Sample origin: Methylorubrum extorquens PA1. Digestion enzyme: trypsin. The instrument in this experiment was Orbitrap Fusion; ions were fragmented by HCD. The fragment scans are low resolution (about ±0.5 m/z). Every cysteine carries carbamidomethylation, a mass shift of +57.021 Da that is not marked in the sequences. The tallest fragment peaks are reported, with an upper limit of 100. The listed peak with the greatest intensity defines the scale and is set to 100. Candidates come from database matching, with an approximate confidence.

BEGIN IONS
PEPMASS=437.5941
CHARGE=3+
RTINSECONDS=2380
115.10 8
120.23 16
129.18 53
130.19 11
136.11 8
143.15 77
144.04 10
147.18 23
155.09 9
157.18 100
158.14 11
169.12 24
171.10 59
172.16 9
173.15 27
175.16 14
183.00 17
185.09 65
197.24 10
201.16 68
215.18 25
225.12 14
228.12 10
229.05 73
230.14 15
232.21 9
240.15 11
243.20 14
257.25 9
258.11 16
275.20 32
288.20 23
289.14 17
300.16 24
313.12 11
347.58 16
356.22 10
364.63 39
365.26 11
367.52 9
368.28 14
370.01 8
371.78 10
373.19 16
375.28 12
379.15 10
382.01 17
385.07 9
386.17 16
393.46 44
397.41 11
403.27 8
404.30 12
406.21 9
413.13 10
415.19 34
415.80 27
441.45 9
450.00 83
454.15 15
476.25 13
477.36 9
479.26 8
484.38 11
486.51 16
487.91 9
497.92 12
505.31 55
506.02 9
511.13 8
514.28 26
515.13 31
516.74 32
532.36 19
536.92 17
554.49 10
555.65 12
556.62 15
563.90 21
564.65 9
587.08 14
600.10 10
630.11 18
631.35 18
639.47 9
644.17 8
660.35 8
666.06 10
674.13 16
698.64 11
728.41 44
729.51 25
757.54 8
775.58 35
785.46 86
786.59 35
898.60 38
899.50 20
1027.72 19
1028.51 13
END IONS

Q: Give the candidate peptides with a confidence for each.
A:
1. LAVELGPVQEKK (99%)

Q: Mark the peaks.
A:
ion	m/z
y1	147.18
y2	275.20
y3	404.30
y4	532.36
y5	631.35
y6	728.41
y6²⁺	364.63
y7	785.46
y7²⁺	393.46
y8	898.60
y8²⁺	450.00
y10²⁺	563.90
b2	185.09
y1-H2O	129.18
a2	157.18
y9²⁺ or y4-H2O	514.28
y6 isotope	729.51
y7 isotope	786.59
y8 isotope	899.50

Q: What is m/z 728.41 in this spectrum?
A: m/z 728.41 is due to y6, that is, the last 6 residues (PVQEKK), charge 1+.

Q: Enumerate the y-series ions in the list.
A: y1, y2, y3, y4, y5, y6, y7, y8 and y10.